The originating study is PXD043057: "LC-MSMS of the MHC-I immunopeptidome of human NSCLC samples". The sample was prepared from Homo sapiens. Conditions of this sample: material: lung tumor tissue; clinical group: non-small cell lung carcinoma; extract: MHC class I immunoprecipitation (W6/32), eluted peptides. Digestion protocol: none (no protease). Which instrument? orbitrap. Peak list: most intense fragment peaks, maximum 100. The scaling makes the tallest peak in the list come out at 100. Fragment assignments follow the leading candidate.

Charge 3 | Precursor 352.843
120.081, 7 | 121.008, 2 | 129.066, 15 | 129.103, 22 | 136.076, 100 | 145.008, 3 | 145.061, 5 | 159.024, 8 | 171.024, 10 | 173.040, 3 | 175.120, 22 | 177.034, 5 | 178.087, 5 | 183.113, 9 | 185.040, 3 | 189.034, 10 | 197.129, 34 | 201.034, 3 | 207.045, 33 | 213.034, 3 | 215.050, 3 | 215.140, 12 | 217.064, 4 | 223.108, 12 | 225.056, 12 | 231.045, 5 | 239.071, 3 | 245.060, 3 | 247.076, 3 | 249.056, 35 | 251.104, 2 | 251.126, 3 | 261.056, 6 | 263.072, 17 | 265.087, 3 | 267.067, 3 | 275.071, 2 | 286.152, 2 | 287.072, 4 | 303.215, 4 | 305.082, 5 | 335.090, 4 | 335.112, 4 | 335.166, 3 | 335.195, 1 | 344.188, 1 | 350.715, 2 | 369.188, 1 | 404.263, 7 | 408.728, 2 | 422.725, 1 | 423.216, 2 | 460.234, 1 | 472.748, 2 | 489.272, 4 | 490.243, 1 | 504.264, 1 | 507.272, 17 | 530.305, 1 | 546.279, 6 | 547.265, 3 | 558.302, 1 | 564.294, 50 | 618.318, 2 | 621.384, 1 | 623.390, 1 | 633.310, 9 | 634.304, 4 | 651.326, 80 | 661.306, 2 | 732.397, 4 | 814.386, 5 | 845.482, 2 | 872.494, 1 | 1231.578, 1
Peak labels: 175.120: y1 | 303.215: y2 | 404.263: y3 | 507.272: y4 | 564.294: y5 | 651.326: y6 | 814.386: y7 | 490.243: y4-NH3 | 546.279: y5-H2O | 547.265: y5-NH3 | 633.310: y6-H2O | 634.304: y6-NH3 | 215.140: a2 | 145.061: SG internal | 223.108: YS-CO internal | 251.104: YS internal | 136.076: imm. Y
Interpretation: EIYSGCTKR 99%
Formula: C44H73N13O15S | Calculated monoisotopic mass: 1055.5070 Da | Matched intensity: 51% | Bond coverage: 7 of 8 | Protein's organism: Homo sapiens | Order not shown by the fragments: E1-I2